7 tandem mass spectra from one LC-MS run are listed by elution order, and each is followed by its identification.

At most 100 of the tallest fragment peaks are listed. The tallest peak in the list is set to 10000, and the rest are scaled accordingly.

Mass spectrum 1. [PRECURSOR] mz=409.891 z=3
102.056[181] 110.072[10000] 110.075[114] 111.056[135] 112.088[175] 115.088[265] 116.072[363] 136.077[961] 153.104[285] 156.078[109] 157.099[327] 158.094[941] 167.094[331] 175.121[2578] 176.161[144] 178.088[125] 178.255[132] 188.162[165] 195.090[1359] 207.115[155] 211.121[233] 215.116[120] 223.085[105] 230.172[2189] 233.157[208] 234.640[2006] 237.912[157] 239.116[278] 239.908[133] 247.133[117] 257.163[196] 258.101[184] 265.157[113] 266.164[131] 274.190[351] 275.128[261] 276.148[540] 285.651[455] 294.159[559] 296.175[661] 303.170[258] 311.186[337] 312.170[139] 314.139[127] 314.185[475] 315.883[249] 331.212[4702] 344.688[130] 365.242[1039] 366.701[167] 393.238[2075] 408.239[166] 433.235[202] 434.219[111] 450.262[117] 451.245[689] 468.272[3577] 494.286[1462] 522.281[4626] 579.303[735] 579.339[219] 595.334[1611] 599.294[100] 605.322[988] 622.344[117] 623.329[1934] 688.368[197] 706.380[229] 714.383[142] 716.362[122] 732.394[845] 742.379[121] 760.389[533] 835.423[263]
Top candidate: [TMT6plex]-YETHHGVR
Match confidence: 0.99
Runners-up: -
Explained intensity: 85% | Backbone bonds with an ion: 7 of 7 | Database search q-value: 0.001 | Organism: Desulfitobacterium hafniense | Measured neutral mass: 1226.651 Da
Annotated peaks: {"imm H": 110.072, "y3": 331.212, "b2": 522.281, "y4": 468.272, "y1": 175.121, "intact tag": 230.172, "b1": 393.238, "y4++": 234.640, "b3": 623.329, "a3": 595.334, "a2": 494.286, "int HG": 195.090, "a1": 365.242, "imm Y": 136.077, "y1-NH3": 158.094, "a4": 732.394, "y4-NH3": 451.245, "int HGV": 294.159, "b4": 760.389, "y3-NH3": 314.185, "y2": 274.190, "int HG-CO": 167.094, "int GV": 157.099, "int TH": 239.116, "y7": 835.423, "int HH": 275.128, "y5++": 303.170, "int TH-CO": 211.121, "y6": 706.380, "y6-H2O": 688.368, "y2-NH3": 257.163, "imm E": 102.056, "imm R-NH3": 112.088, "y6-H2O++": 344.688, "b4-H2O": 742.379, "int HH-CO": 247.133, "y4-H2O": 450.262}

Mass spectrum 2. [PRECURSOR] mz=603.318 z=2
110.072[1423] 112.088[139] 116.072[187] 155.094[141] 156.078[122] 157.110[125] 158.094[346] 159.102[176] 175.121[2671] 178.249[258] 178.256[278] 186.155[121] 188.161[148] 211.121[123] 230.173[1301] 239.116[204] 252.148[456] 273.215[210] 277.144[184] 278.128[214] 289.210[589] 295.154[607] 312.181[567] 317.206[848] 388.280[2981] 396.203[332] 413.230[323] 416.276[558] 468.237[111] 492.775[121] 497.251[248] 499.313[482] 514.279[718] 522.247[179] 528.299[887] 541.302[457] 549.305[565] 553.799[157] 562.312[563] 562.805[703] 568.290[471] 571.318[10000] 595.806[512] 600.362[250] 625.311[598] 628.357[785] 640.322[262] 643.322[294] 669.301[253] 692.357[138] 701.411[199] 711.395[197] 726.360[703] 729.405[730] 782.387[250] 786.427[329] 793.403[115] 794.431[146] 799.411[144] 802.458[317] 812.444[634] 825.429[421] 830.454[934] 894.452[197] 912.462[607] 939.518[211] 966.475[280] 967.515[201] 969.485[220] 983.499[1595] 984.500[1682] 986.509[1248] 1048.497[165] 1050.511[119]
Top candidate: [TMT6plex]-SVM[Oxidation]ETTHR
Match confidence: 0.99
Runners-up: -
Explained intensity: 64% | Backbone bonds with an ion: 7 of 7 | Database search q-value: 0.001 | Organism: Desulfitobacterium hafniense | Measured neutral mass: 1204.621 Da
Annotated peaks: {"p-CH4SO++": 571.318, "a2": 388.280, "y1": 175.121, "imm H": 110.072, "intact tag": 230.173, "b6-CH4SO": 830.454, "b1": 317.206, "b4-CH4SO": 628.357, "b5-CH4SO": 729.405, "y4": 514.279, "y6-CH4SO": 726.360, "y2-NH3": 295.154, "y5-H2O": 625.311, "a1": 289.210, "y2": 312.181, "b2": 416.276, "b3-CH4SO": 499.313, "y7-CH4SO": 825.429, "y1-NH3": 158.094, "y3-NH3": 396.203, "y3": 413.230, "y5": 643.322, "y4-NH3": 497.251, "b7-CH4SO": 967.515, "b6": 894.452, "imm R-NH3": 112.088, "b4": 692.357, "y1-H2O": 157.110, "b5": 793.403}

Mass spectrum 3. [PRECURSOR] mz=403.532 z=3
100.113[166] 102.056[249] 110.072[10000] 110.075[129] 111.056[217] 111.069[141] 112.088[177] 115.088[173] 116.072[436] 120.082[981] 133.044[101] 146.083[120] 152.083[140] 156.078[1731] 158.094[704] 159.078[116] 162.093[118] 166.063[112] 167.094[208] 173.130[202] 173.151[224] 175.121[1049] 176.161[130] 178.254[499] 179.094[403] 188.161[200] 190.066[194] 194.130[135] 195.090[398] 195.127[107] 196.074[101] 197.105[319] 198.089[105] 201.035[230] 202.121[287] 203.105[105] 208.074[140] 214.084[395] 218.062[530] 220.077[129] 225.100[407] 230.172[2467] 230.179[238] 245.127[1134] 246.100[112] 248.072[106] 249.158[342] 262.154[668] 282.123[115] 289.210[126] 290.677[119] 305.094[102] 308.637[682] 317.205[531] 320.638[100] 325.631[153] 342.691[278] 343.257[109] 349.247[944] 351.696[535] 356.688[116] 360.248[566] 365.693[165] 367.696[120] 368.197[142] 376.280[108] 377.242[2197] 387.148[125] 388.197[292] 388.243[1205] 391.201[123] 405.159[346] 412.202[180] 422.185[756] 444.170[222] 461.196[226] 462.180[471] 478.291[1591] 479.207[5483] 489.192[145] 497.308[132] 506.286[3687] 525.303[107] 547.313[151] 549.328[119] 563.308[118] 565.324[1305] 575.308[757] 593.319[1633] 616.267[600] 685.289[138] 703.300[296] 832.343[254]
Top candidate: [TMT6plex]-FESHGC[Carbamidomethyl]SR
Match confidence: 0.99
Runners-up: -
Explained intensity: 76% | Backbone bonds with an ion: 7 of 7 | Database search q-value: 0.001 | Organism: Desulfitobacterium hafniense | Measured neutral mass: 1207.574 Da
Annotated peaks: {"imm H": 110.072, "y4": 479.207, "b2": 506.286, "intact tag": 230.172, "b1": 377.242, "b3": 593.319, "a2": 478.291, "a3": 565.324, "y2-NH3": 245.127, "y1": 175.121, "imm F": 120.082, "a1": 349.247, "b3-H2O": 575.308, "y3": 422.185, "y1-NH3": 158.094, "y5++": 308.637, "y2": 262.154, "y5": 616.267, "int GC[Carbamidomethyl]": 218.062, "y4-NH3": 462.180, "int SH": 225.100, "int HG": 195.090, "y3-NH3": 405.159, "int SH-CO": 197.105, "y6": 703.300, "y7": 832.343, "imm E": 102.056, "y4-H2O": 461.196, "int HG-CO": 167.094, "int GC[Carbamidomethyl]-CO": 190.066, "imm R-NH3": 112.088, "b4++": 365.693, "y6-H2O": 685.289, "int C[Carbamidomethyl]S-CO": 220.077, "b4-H2O++": 356.688, "int SHG": 282.123, "int C[Carbamidomethyl]S": 248.072, "int GC[Carbamidomethyl]S": 305.094, "imm C(cam)": 133.044}

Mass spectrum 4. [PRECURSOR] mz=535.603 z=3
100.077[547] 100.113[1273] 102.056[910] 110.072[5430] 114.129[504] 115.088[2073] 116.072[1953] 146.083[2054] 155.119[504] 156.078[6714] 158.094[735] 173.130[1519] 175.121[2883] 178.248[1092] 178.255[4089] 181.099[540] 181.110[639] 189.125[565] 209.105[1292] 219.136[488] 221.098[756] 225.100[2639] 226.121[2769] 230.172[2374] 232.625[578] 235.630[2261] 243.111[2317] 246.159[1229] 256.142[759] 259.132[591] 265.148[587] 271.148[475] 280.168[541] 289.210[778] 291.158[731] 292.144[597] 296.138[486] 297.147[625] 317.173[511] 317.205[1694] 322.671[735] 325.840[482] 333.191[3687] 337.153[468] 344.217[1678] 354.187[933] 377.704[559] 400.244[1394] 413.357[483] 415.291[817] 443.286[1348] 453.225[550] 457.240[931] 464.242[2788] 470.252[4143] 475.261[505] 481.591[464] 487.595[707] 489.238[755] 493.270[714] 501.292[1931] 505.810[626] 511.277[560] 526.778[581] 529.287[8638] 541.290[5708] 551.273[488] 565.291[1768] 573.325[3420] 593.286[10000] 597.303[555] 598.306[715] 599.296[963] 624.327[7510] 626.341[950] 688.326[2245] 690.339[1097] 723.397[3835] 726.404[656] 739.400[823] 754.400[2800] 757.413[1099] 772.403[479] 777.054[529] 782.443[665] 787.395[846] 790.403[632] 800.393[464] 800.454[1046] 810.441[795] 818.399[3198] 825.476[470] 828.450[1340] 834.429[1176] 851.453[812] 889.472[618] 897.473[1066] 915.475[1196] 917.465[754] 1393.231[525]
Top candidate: [TMT6plex]-SM[Oxidation]EPQVM[Oxidation]AHSAR
Match confidence: 0.99
Runners-up: -
Explained intensity: 53% | Backbone bonds with an ion: 11 of 11 | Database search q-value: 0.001 | Organism: Desulfitobacterium hafniense | Measured neutral mass: 1603.787 Da
Annotated peaks: {"b3": 593.286, "b3-CH4SO": 529.287, "y6-CH4SO": 624.327, "y5": 541.290, "imm H": 110.072, "y4": 470.252, "y7-CH4SO": 723.397, "y3": 333.191, "b5": 818.399, "y1": 175.121, "b5-CH4SO": 754.400, "b2": 464.242, "intact tag": 230.172, "y4++": 235.630, "y6": 688.326, "a3": 565.291, "b1": 317.205, "b2-CH4SO": 400.244, "y2": 246.159, "b4": 690.339, "b4-CH4SO": 626.341, "imm E": 102.056, "y7": 787.395, "y8-CH4SO": 851.453, "a1": 289.210, "b6": 917.465, "y1-NH3": 158.094, "a5": 790.403, "a6": 889.472, "y4-NH3": 453.225, "int AHS": 296.138, "y5++": 271.148, "b5-H2O": 800.393}

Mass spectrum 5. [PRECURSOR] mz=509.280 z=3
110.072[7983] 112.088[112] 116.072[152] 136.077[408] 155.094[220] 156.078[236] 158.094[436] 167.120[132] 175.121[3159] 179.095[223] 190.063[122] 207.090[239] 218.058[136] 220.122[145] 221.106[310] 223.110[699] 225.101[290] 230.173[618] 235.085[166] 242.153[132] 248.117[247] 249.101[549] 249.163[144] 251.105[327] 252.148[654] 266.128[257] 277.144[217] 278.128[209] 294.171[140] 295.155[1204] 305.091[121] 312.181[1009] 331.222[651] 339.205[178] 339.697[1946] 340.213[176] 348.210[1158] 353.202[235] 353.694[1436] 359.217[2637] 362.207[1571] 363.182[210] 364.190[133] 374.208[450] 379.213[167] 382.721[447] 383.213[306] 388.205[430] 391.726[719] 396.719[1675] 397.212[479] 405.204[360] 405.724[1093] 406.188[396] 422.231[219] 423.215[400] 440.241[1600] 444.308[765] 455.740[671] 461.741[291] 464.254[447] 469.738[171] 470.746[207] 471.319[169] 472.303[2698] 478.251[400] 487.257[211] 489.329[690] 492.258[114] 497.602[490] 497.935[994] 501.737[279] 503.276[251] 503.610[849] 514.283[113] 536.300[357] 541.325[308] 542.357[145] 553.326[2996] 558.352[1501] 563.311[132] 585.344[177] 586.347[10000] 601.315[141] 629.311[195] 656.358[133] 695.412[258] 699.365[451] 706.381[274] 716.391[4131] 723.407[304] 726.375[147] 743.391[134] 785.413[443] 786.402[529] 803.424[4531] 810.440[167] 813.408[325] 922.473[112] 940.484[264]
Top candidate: [TMT6plex]-EINHSYLQHR
Match confidence: 0.99
Runners-up: -
Explained intensity: 77% | Backbone bonds with an ion: 9 of 9 | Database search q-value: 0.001 | Organism: Desulfitobacterium hafniense | Measured neutral mass: 1524.818 Da
Annotated peaks: {"b3": 586.347, "imm H": 110.072, "y6": 803.424, "y5": 716.391, "y1": 175.121, "y4": 553.326, "b2": 472.303, "b1": 359.217, "b5-H2O++": 396.719, "y3": 440.241, "b4++": 362.207, "a3": 558.352, "b4-NH3++": 353.694, "y2-NH3": 295.155, "b5++": 405.724, "y2": 312.181, "a2": 444.308, "int SY-CO": 223.110, "a1": 331.222, "intact tag": 230.173, "y6-NH3": 786.402, "b5-NH3++": 397.212, "y5-NH3": 699.365, "y6-H2O": 785.413, "y1-NH3": 158.094, "imm Y": 136.077, "b6-H2O++": 478.251, "y3-NH3": 423.215, "y4-NH3": 536.300, "int SY": 251.105, "b4": 723.407, "y7-H2O++": 461.741, "int HS": 225.101, "b4-NH3": 706.381, "y7": 940.484, "a4": 695.412, "int QH": 266.128, "p-H2O+++": 503.276, "int HS-H2O": 207.090, "b4-H2O++": 353.202, "y3-H2O": 422.231, "b6++": 487.257, "y7++": 470.746, "int LQH": 379.213, "b5": 810.440, "y2-H2O": 294.171, "int SYL": 364.190, "int LQ": 242.153, "imm R-NH3": 112.088, "y7-H2O": 922.473}

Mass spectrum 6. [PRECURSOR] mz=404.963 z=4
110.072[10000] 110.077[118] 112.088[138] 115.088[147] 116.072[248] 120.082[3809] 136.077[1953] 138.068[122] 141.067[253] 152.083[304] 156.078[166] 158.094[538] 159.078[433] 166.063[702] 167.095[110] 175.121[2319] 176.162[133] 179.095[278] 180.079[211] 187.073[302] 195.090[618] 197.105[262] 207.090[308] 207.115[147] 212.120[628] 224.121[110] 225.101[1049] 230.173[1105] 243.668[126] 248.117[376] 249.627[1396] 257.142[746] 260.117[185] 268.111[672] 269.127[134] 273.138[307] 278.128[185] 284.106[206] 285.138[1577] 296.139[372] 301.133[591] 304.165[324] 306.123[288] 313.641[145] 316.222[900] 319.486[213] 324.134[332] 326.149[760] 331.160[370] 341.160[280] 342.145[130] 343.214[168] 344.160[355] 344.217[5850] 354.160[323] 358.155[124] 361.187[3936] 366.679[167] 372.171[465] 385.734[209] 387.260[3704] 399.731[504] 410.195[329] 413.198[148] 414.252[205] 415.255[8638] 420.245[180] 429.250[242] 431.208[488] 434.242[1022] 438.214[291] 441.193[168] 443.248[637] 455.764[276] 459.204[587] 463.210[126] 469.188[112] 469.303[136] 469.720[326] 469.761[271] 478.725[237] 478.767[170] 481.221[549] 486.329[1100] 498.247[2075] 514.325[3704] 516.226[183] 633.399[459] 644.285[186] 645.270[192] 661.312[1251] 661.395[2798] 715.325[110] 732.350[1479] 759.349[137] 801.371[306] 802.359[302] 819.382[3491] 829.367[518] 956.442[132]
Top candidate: [TMT6plex]-NAVFHSAYHGER
Match confidence: 0.99
Runners-up: -
Explained intensity: 88% | Backbone bonds with an ion: 11 of 11 | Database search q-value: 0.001 | Organism: Desulfitobacterium hafniense | Measured neutral mass: 1615.823 Da
Annotated peaks: {"imm H": 110.072, "b2": 415.255, "b1": 344.217, "y3": 361.187, "imm F": 120.082, "a2": 387.260, "b3": 514.325, "y7": 819.382, "b4": 661.395, "y1": 175.121, "y4": 498.247, "imm Y": 136.077, "int FH": 285.138, "y6": 732.350, "y4++": 249.627, "y5": 661.312, "intact tag": 230.173, "a3": 486.329, "int HS": 225.101, "b6-H2O++": 434.242, "a1": 316.222, "int FH-CO": 257.142, "b6++": 443.248, "int HG": 195.090, "int YH": 301.133, "int HSAY": 459.204, "y4-NH3": 481.221, "y1-NH3": 158.094, "b5++": 399.731, "int FHS": 372.171, "a4": 633.399, "int SA": 159.078, "int HSA": 296.139, "y5++": 331.160, "y3-NH3": 344.160, "int HGE": 324.134, "y7++": 410.195, "y8-H2O++": 469.720, "y2": 304.165, "int FHS-H2O": 354.160, "int HS-H2O": 207.090, "int YH-CO": 273.138, "y7-H2O": 801.371, "int GE": 187.073, "y7-NH3": 802.359, "int HGE-H2O": 306.123, "b7-H2O++": 469.761, "int HS-CO": 197.105, "int SA-H2O": 141.067, "y8++": 478.725, "y8+++": 319.486, "y5-NH3": 644.285, "int HSA-H2O": 278.128, "b7++": 478.767, "y6++": 366.679, "imm R-NH3": 112.088, "y8": 956.442, "int YHG": 358.155, "int HG-CO": 167.095, "y6-NH3": 715.325}

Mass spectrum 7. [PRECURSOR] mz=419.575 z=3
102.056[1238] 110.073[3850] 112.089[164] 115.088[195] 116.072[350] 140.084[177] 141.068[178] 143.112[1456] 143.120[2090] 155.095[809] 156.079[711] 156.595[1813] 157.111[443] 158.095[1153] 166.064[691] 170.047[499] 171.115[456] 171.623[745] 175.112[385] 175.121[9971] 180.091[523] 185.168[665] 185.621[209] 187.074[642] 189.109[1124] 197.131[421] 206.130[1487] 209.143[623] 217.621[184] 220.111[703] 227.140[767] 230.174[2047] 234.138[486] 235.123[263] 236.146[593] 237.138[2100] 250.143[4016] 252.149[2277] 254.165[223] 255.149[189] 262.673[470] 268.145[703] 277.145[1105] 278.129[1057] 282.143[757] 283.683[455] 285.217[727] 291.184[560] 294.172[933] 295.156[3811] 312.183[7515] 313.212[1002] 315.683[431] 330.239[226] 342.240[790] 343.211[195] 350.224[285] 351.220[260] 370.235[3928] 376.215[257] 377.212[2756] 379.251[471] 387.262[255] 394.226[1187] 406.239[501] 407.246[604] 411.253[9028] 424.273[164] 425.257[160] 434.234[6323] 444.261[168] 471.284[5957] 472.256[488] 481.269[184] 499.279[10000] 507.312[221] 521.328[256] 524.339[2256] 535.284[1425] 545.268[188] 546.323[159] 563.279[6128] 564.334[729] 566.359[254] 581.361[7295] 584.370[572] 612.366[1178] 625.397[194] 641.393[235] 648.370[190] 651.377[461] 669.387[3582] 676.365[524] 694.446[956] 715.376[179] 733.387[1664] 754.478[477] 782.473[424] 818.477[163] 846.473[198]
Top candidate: [TMT6plex]-M[Oxidation]GELGLVHR
Match confidence: 0.99
Runners-up: -
Explained intensity: 73% | Backbone bonds with an ion: 8 of 8 | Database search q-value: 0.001 | Organism: Desulfitobacterium hafniense | Measured neutral mass: 1255.703 Da
Annotated peaks: {"b3-CH4SO": 499.279, "y1": 175.121, "y3": 411.253, "y2": 312.183, "y5": 581.361, "b2": 434.234, "b3": 563.279, "b2-CH4SO": 370.235, "imm H": 110.073, "y2-NH3": 295.156, "b5-CH4SO": 669.387, "b1": 377.212, "y4": 524.339, "int VH": 237.138, "int LG-CO": 143.120, "intact tag": 230.174, "y2++": 156.595, "b5": 733.387, "y3++": 206.130, "a3": 535.284, "imm E": 102.056, "y3-NH3": 394.226, "b4-CH4SO": 612.366, "y1-NH3": 158.095, "y6": 694.446, "y2-H2O": 294.172, "y5-NH3": 564.334, "int GE": 187.074, "int VH-CO": 209.143, "int GLVH": 407.246, "y5++": 291.184, "b4": 676.365, "a2": 406.239, "y4++": 262.673, "int LG": 171.115, "y1-H2O": 157.111, "b6-CH4SO": 782.473, "int LVH": 350.224, "y4-NH3": 507.312, "b6": 846.473, "a4": 648.370, "b3-H2O": 545.268, "b5-H2O": 715.376, "imm R-NH3": 112.089, "a6": 818.477}

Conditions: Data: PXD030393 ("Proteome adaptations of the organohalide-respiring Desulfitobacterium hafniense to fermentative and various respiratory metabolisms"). The biological material was derived from Desulfitobacterium hafniense DCB-2. Recorded for this sample: strain: DCB-2; material: cells; extract: OFF-Gel peptide fraction; fraction: 10. Peptides were produced with trypsin as the protease. MS/MS on Orbitrap Fusion Lumos, fragmentation by HCD.